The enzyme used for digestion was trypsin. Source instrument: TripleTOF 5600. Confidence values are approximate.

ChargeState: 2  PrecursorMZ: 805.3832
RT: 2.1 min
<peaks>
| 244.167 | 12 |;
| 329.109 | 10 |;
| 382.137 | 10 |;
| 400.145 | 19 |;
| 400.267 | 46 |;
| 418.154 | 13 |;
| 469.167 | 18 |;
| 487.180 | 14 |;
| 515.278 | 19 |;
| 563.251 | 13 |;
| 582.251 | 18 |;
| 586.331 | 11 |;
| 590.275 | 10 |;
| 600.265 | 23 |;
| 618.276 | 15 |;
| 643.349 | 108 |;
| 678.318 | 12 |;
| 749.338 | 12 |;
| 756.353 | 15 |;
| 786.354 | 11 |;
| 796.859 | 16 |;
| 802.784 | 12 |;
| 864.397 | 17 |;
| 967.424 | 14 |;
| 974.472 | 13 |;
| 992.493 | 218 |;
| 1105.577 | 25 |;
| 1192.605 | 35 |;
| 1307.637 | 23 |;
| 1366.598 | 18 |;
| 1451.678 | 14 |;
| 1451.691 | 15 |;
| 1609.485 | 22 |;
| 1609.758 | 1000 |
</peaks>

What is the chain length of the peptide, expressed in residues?
The peptide has 15 residues.

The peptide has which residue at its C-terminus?
K, lysine.

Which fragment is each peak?
244.167 (y2 +PK) | 400.267 (y3 +R) | 586.331 (y5 +AD) | 643.349 (y6 +G) | 992.493 (y8 +WY) | 1105.577 (y9 +I) | 1192.605 (y10 +S) | 1307.637 (y11 +D) | 1451.691 (y13 +GS) | 418.154 (b5) | 618.276 (b7 +SI) | 967.424 (b9 +WY) | 1366.598 (b13) | 974.472 (y8-H2O) | 400.145 (b5-H2O) | 487.180 (b6-H2O) | 600.265 (b7-H2O) | 786.354 (b8-H2O) | 590.275 (a7) | 796.859 (precursor-NH3²⁺) | 1609.758 (precursor)

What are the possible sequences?
SAGSDSIWYGADRPK
Probability correct: 99%

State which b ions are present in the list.
b5, b7, b9 and b13.

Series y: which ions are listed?
y2, y3, y5, y6, y8, y9, y10, y11 and y13.

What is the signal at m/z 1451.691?
You are looking at y13 at m/z 1451.691, which corresponds to the last 13 residues (GSDSIWYGADRPK), charge 1+.

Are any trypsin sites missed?
None were missed.